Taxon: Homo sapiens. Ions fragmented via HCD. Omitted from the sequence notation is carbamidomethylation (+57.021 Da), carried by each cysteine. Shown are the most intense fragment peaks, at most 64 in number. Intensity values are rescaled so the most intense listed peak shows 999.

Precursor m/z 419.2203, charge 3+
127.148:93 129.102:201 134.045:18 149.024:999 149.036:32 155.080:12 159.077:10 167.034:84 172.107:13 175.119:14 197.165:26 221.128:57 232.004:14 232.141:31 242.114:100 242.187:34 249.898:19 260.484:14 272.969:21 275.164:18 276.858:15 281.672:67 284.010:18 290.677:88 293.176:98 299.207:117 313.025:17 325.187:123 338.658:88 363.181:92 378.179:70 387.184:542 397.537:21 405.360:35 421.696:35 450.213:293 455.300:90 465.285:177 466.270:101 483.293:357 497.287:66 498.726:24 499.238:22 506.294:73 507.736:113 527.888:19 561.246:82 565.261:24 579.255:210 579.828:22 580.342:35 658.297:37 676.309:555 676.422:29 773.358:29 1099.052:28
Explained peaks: internal PG (155.080), y1 (175.119), y2 (232.141), internal PGS (242.114), b2 (242.187), b6-18^2 (281.672), b6^2 (290.677), y6^2 (338.658), y3 (363.181), y7-18^2 (378.179), y7^2 (387.184), y8-18^2 (421.696), y4 (450.213), a5 (455.300), b5-18 (465.285), b5-17 (466.270), b5 (483.293), y10^2 (507.736), y5-18 (561.246), internal PGSPPE (565.261), y5 (579.255), b6 (580.342), y6-18 (658.297), y6 (676.309), y7 (773.358)
Proposed sequence: KIPGSPPESMGR [very strong]
Mods: none
Calculated monoisotopic mass: 1254.6391 Da
Precursor mass error: +0.0 ppm